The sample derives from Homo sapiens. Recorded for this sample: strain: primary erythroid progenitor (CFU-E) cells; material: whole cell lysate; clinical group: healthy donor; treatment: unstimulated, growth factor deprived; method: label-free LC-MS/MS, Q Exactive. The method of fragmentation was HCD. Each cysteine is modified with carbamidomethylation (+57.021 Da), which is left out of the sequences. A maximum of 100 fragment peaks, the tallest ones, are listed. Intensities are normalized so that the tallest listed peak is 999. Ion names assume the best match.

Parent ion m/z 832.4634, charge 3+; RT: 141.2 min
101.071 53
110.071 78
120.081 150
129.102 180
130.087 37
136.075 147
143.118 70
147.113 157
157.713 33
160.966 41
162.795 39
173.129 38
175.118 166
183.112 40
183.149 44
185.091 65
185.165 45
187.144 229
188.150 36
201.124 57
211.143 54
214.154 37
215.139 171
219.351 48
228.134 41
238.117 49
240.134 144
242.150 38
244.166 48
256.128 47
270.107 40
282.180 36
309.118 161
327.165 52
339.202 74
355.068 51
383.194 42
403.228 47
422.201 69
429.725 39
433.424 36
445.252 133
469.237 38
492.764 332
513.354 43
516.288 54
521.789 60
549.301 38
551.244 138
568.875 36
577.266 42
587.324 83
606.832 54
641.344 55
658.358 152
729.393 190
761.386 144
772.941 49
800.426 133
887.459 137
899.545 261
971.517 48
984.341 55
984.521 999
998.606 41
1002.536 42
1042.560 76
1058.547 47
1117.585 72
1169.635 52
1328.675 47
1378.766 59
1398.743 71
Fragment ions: 110.07: H immonium | 143.12: a2 | 175.12: y1 | 183.15: internal-PL-28 | 185.09: internal-PS | 211.14: internal-PL | 238.12: internal-PSA-18 | 240.13: b3-18 | 242.15: internal-GAL | 256.13: internal-PSA | 282.18: internal-LAP | 327.17: internal-PSAA | 339.20: b4-18 | 445.25: y5 | 469.24: internal-PSAAAA | 492.76: y12^2+ | 516.29: y6 | 549.30: y13^2+ | 577.27: internal-PN[Deamidated]VHGA | 587.32: y7 | 641.34: y8-17 | 658.36: y8 | 729.39: y9 | 772.94: y18-18^2+ | 800.43: y10 | 887.46: y11 | 984.52: y12 | 1117.59: b12 | 1378.77: y16 | 1398.74: b15
Best hit: GLSVPN[Deamidated]VHGALAPLAIPSAAAAAAAAGR 0.90
Modifications: deamidation on N6
Calculated monoisotopic mass: 2494.3656 Da
Mass error: +1.1 ppm
Explained intensity: 52%
Source protein: Polypyrimidine tract-binding protein 1 (PTBP1, P26599)
Protein positions: 324-351
Neutral mass: 2494.368 Da